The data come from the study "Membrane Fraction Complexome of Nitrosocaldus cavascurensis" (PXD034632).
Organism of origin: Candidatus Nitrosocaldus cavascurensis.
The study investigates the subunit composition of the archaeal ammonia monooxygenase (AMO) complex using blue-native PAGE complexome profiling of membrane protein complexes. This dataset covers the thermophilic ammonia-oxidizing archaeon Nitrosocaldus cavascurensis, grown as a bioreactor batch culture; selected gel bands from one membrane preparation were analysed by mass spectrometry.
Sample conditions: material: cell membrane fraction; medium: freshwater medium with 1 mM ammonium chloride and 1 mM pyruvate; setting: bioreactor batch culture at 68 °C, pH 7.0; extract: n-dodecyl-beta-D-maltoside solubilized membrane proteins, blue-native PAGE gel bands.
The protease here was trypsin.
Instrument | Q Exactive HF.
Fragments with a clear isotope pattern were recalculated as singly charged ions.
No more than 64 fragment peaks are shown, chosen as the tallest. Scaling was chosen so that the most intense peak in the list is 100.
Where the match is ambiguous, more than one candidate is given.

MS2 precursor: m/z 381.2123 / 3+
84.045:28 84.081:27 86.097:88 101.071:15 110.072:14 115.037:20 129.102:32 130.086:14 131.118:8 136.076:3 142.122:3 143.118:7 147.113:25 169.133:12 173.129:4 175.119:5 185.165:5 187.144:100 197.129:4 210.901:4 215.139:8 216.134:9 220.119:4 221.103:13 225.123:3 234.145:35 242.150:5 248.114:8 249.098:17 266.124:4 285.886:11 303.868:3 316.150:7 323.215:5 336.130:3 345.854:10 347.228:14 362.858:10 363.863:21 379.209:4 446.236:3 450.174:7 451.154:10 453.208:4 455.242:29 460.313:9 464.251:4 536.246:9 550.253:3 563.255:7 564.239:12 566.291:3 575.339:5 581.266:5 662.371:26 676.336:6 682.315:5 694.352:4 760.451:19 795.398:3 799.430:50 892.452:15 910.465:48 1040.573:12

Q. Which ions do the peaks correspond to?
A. imm. Q-NH3 = 84.045, imm. K-NH3 = 84.081, imm. L/I = 86.097, imm. Q = 101.071, imm. H = 110.072, y1-H2O = 129.102, y1-NH3 = 130.086, y1 = 147.113, a2 = 187.144, b2-H2O = 197.129, b2 = 215.139, y2-H2O = 216.134, y2 = 234.145, internal-LQ = 242.150, internal-QH = 266.124, internal-SDI = 316.150, y3 = 347.228, internal-LQH = 379.209, b8-NH3^2+ = 446.236, internal-HSDI = 453.208, y8-H2O^2+ = 455.242, y4 = 460.313, y8^2+ = 464.251, y5 = 575.339, y6 = 662.371, b6 = 682.315, b7 = 795.398, y7 = 799.430, y8-NH3 = 910.465, y9 = 1040.573

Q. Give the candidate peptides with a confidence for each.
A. TLQHSDILSK
Chance of being right: 99%

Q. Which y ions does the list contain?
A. y1, y2, y3, y4, y5, y6, y7, y8 and y9.

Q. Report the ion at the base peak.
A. mz=187.144; ion=a2; description=the first 2 residues (TL), charge 1+, minus CO